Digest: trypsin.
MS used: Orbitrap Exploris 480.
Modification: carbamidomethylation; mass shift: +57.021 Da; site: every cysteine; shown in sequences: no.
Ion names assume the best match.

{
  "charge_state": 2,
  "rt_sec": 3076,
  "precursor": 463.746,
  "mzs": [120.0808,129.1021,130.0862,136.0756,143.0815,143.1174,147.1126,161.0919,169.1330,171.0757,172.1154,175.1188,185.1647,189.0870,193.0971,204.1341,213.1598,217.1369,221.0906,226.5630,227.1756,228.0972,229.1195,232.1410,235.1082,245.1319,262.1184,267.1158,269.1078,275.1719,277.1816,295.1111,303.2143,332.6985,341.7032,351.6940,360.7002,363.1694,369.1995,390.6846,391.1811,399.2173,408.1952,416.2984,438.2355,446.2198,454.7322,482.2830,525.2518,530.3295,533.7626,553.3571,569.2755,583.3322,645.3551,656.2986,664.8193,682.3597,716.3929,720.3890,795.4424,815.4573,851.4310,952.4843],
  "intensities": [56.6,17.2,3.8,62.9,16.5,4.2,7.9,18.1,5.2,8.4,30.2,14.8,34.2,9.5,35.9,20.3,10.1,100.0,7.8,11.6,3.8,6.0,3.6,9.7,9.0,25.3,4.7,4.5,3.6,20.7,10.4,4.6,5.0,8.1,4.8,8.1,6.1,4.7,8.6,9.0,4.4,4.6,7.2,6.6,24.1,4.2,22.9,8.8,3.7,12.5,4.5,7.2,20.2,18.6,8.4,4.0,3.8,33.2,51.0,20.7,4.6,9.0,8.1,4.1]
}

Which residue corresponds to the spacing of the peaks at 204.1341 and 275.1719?
Measured gap 71.0378 versus residue mass 71.0371: a match to alanine (A).

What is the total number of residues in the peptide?
It contains 8 residues.

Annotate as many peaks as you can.
y(1): 147.1126
y(2): 204.1341
y(3): 275.1719
y(4): 438.2355
y(5): 569.2755
y(6): 682.3597
y(7): 795.4424
b(2): 245.1319
y(1)-H2O: 129.1021
y(1)-NH3: 130.0862
a(2): 217.1369
int. IMY: 408.1952
imm. Y: 136.0756

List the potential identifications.
1. MIIMYAGK - 0.99

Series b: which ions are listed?
b2.